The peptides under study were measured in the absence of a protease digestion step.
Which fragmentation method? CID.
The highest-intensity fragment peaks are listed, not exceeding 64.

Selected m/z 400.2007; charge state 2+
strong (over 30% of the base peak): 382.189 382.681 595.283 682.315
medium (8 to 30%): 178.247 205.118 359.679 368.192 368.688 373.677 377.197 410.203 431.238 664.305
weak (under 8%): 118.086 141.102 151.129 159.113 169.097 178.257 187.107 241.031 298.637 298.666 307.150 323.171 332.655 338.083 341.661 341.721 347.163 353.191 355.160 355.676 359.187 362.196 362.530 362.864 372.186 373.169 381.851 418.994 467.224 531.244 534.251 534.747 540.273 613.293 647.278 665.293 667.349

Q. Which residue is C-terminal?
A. Valine (V).

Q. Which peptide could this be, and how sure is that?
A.
1) APGPSGQSV 98%

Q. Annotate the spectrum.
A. y(1) at 118.086, a(2) at 141.102, b(2) at 169.097, y(2)-H2O at 187.107, y(2) at 205.118, b(4) at 323.171, y(4)-H2O at 372.186, y(4)-NH3 at 373.169, b(5) at 410.203, b(6) at 467.224, b(7) at 595.283, y(7)-H2O at 613.293, b(8)-H2O at 664.305, b(8)-NH3 at 665.293, b(8) at 682.315

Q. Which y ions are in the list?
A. y1 and y2.